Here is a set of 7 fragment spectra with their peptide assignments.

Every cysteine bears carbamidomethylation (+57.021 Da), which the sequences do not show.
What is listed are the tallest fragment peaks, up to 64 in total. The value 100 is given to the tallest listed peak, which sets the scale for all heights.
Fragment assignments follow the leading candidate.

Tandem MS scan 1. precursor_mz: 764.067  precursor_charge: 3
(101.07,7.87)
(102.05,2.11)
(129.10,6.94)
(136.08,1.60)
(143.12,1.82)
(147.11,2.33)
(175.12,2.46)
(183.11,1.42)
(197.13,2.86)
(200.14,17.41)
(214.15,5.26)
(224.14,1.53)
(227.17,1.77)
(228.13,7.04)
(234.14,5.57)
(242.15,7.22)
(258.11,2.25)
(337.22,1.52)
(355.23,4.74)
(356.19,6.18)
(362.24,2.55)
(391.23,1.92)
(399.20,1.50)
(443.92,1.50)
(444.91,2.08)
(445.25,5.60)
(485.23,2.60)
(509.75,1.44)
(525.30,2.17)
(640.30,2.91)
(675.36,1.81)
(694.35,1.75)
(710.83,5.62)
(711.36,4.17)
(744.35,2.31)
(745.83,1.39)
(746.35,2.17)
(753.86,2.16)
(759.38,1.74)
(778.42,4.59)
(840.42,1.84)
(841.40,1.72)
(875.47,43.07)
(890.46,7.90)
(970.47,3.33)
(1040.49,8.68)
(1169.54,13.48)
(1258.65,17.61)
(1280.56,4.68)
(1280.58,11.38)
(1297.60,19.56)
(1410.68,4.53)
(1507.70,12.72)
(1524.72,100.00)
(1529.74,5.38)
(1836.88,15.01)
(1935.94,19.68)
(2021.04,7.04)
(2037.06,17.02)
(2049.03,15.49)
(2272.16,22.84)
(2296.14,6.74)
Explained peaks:
- y1+, 175.12
- y6+, 778.42
- y7+, 875.47
- y16+, 1836.88
- y17+, 1935.94
- y18+, 2049.03
- b2+, 242.15
- b3+, 355.23
- b2-H2O+, 224.14
- b3-H2O+, 337.22
- a1+, 101.07
- a2+, 214.15
- imm(E), 102.05
- imm(Y), 136.08
Leading candidate: QLIVGVNKMDSTEPPYSQKR
How sure: 0.90
Chemical formula: C99H164N28O32S
Explained intensity: 26%
Backbone bonds with an ion: 6 of 19

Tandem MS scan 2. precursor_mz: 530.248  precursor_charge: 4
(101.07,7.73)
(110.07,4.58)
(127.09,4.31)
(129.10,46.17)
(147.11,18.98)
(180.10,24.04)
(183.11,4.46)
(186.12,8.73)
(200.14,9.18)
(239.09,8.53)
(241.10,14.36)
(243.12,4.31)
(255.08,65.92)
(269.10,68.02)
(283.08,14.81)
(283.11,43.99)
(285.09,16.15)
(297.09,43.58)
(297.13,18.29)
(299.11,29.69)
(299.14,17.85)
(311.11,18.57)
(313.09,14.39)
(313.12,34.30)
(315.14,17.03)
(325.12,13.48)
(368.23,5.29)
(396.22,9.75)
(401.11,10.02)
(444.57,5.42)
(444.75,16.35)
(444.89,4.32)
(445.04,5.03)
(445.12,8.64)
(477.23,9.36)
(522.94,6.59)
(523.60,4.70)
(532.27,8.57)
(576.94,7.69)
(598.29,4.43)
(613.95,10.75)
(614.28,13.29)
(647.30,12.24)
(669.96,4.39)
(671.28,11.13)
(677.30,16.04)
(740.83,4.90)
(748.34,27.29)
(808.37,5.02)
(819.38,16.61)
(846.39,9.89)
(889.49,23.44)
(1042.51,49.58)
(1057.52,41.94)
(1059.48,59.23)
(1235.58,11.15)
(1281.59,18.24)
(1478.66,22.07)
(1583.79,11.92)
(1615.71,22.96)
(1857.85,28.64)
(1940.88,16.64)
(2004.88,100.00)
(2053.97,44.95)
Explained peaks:
- y1+, 147.11
- y7+, 677.30
- y8+, 748.34
- y9+, 819.38
- y14+, 1235.58
- y17+, 1478.66
- y18+, 1615.71
- y18++, 808.37
- y19+++, 576.94
- y20+, 1857.85
- y21+, 2004.88
- y1-H2O+, 129.10
- y2-H2O+, 200.14
- y4-NH3++, 180.10
- y21-CH4SO+, 1940.88
- b2-H2O+, 243.12
- b13-H2O+, 1281.59
- b16-H2O++, 740.83
- p++, 1059.48
- imm(H), 110.07
Leading candidate: LM[Oxidation]ELHGEGGSSGKAAGDETGAK
How sure: 0.90
Chemical formula: C85H140N26O35S
Explained intensity: 37%
Backbone bonds with an ion: 10 of 21

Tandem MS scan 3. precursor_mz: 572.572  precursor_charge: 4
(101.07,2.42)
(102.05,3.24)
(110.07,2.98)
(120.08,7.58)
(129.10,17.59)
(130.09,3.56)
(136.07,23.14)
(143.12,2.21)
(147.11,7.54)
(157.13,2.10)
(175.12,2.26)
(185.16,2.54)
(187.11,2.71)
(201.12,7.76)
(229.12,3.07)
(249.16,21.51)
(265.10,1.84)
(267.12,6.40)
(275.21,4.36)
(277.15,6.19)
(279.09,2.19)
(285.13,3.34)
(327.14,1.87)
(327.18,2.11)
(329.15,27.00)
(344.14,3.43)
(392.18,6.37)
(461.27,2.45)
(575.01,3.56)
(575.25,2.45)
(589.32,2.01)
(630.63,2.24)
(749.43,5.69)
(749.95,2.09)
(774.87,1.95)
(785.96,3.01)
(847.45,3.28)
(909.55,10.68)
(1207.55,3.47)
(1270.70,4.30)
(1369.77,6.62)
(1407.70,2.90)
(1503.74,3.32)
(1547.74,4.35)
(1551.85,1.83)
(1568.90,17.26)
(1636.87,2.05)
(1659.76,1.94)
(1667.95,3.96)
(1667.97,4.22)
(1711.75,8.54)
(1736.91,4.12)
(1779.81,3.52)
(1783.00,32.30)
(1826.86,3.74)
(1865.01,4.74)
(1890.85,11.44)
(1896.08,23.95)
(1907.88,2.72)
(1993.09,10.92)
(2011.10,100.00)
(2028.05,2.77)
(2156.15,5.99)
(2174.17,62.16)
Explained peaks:
- y1+, 147.11
- y2+, 275.21
- y4+, 461.27
- y11+, 1270.70
- y12+, 1369.77
- y13++, 749.43
- y14+, 1568.90
- y15+, 1667.97
- y16+, 1783.00
- y17+, 1896.08
- y18+, 2011.10
- y19+, 2174.17
- b2+, 277.15
- b3+, 392.18
- y1-H2O+, 129.10
- y1-NH3+, 130.09
- y18-H2O+, 1993.09
- y19-H2O+, 2156.15
- a2+, 249.16
- internal-DI-CO, 201.12
- internal-DI, 229.12
- internal-YD, 279.09
- internal-DID, 344.14
- imm(E), 102.05
- imm(Y), 136.07
Leading candidate: LYDIDVAKVNTLIRPDGEKK
How sure: 0.99
Chemical formula: C102H171N27O32
Explained intensity: 70%
Backbone bonds with an ion: 12 of 19
Protein match: Large ribosomal subunit protein uL23 (RPL23A, P62750)
Organism: Homo sapiens

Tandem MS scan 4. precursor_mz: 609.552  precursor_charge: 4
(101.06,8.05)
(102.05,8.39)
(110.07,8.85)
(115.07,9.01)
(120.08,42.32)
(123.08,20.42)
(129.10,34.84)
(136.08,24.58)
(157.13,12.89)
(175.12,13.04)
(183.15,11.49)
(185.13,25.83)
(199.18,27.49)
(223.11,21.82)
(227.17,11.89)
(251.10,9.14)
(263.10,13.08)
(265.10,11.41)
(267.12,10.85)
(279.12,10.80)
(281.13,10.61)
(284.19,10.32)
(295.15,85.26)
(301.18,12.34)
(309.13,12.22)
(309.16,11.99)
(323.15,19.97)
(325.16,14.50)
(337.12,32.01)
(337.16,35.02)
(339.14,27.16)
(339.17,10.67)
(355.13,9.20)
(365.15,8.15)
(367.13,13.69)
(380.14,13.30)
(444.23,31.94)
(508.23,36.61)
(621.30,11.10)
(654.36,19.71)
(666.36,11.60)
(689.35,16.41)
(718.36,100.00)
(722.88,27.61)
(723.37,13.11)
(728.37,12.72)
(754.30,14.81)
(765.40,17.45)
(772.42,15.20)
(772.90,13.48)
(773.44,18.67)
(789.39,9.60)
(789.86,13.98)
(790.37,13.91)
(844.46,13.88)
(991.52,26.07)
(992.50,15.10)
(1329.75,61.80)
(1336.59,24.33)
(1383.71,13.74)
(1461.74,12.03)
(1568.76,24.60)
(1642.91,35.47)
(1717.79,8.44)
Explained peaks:
- y1+, 175.12
- y3+, 508.23
- y4+, 621.30
- y5+, 718.36
- y6+, 789.39
- y11+, 1383.71
- y13+, 1568.76
- b6+, 754.30
- b15+, 1717.79
- y5-CH4SO+, 654.36
- imm(E), 102.05
- imm(F), 120.08
- imm(Y), 136.08
Leading candidate: M[Oxidation]YKEEGLNAFYKGVAPLWM[Oxidation]R
How sure: 0.90
Chemical formula: C112H167N27O30S2
Explained intensity: 25%
Backbone bonds with an ion: 8 of 19
Protein match: Solute carrier family 25 member 3 (Slc25a3, Q8VEM8)
Organism: Mus musculus

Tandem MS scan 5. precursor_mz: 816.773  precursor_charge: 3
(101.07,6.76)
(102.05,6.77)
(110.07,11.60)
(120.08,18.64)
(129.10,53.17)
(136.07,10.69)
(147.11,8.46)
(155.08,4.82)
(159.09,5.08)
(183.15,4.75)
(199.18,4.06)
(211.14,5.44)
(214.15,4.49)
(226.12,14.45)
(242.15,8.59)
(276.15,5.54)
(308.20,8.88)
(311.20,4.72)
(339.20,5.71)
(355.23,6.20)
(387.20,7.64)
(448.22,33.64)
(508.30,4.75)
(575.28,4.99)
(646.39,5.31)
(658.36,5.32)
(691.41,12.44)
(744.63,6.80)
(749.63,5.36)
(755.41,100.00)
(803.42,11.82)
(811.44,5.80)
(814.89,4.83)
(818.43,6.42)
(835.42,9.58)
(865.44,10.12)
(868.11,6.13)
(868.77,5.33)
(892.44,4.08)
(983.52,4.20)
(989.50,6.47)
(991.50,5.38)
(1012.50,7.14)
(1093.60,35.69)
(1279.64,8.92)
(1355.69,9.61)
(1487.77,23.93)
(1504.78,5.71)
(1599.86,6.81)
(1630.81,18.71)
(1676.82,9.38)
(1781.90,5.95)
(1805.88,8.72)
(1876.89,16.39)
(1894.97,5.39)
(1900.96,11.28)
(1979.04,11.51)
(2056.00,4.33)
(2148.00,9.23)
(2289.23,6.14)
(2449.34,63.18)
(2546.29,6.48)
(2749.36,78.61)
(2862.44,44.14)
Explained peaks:
- y4+, 448.22
- y6+, 658.36
- y7+, 755.41
- y11+, 1093.60
- b2+, 242.15
- b3+, 355.23
- b14+, 1355.69
- y1-CH4SO+, 102.05
- y7-CH4SO+, 691.41
- a1+, 101.07
- a2+, 214.15
- internal-PGA, 226.12
- internal-LPP, 308.20
- internal-PGAL, 339.20
Leading candidate: QILLGPNTGLSGGM[Oxidation]PGALPPLPGKM[Oxidation]
How sure: 0.90
Chemical formula: C108H182N28O32S2
Explained intensity: 30%
Backbone bonds with an ion: 6 of 24
Protein match: Mitochondrial import receptor subunit TOM22 homolog (Tomm22, Q9CPQ3)
Organism: Mus musculus

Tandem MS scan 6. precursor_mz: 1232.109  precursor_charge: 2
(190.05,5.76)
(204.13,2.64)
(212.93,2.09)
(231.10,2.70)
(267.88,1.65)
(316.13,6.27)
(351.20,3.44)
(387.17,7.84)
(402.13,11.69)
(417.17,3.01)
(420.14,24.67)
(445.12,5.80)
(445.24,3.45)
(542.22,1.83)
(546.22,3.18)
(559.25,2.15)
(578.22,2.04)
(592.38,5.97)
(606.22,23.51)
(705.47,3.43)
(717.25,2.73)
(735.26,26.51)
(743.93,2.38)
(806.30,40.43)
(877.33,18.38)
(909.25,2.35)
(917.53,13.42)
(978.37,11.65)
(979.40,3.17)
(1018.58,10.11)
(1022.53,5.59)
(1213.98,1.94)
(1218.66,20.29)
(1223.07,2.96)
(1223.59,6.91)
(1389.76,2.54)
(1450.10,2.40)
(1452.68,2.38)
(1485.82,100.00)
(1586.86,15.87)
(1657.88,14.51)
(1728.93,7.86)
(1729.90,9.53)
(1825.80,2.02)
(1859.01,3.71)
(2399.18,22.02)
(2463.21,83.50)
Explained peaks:
- y2+, 204.13
- y3+, 351.20
- y5+, 592.38
- y6+, 705.47
- y8+, 917.53
- y9+, 1018.58
- y11+, 1218.66
- y14+, 1485.82
- y15+, 1586.86
- y16+, 1657.88
- y17+, 1728.93
- y19++, 1022.53
- b1+, 190.05
- b3+, 420.14
- b4+, 606.22
- b5+, 735.26
- b6+, 806.30
- b7+, 877.33
- b8+, 978.37
- b3-H2O+, 402.13
- b4-CH4SO+, 542.22
- b5-H2O+, 717.25
- a4+, 578.22
- p-H2O++, 1223.07
- p-NH3++, 1223.59
- p+, 2463.21
- internal-TE, 231.10
- internal-EW, 316.13
- internal-WEA, 387.17
- internal-TEW, 417.17
- internal-TEWE, 546.22
Leading candidate: [Acetyl]-M[Oxidation]TEWEAATPAVAETPDIKLFGK
How sure: 0.99
Chemical formula: C111H171N25O36S
Explained intensity: 88%
Backbone bonds with an ion: 14 of 21
Protein match: Small ribosomal subunit protein uS7 (Rps5, P97461)
Organism: Mus musculus

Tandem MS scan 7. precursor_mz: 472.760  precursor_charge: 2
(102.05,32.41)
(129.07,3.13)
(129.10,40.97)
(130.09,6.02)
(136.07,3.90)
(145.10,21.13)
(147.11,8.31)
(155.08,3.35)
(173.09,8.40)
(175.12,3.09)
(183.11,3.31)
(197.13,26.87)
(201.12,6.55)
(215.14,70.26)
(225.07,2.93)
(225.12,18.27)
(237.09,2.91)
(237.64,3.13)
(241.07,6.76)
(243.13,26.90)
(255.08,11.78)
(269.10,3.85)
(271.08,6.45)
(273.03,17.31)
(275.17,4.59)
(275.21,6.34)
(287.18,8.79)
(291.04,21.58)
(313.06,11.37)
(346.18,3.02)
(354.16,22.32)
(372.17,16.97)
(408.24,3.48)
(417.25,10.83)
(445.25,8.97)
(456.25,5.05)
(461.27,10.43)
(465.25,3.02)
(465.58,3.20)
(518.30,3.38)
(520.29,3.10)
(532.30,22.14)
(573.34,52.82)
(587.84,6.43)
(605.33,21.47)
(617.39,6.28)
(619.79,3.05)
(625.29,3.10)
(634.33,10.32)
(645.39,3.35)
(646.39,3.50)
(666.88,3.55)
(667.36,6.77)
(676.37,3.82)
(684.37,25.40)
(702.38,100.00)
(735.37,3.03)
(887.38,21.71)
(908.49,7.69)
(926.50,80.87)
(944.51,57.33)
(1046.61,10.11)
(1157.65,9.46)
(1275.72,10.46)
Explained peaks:
- y1+, 147.11
- y4+, 417.25
- y5++, 237.64
- y6+, 573.34
- y6++, 287.18
- y7+, 702.38
- y8++, 408.24
- b2+, 243.13
- b3+, 372.17
- y1-H2O+, 129.10
- y1-NH3+, 130.09
- y7-H2O+, 684.37
- b2-H2O+, 225.12
- b3-H2O+, 354.16
- a1+, 102.05
- a2+, 215.14
- p+, 944.51
Leading candidate: EIEVGGGRK
How sure: 0.90
Chemical formula: C39H69N13O14
Explained intensity: 53%
Backbone bonds with an ion: 6 of 8
Protein match: Small ribosomal subunit protein eS7 (RPS7, P62081)
Organism: Homo sapiens

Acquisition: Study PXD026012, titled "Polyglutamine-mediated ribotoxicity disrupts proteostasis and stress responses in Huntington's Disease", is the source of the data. Species in the dataset: Homo sapiens and Mus musculus. Protease for the digest: trypsin. The peak lists were processed by MaxQuant, which moves fragments of known charge to their 1+ m/z.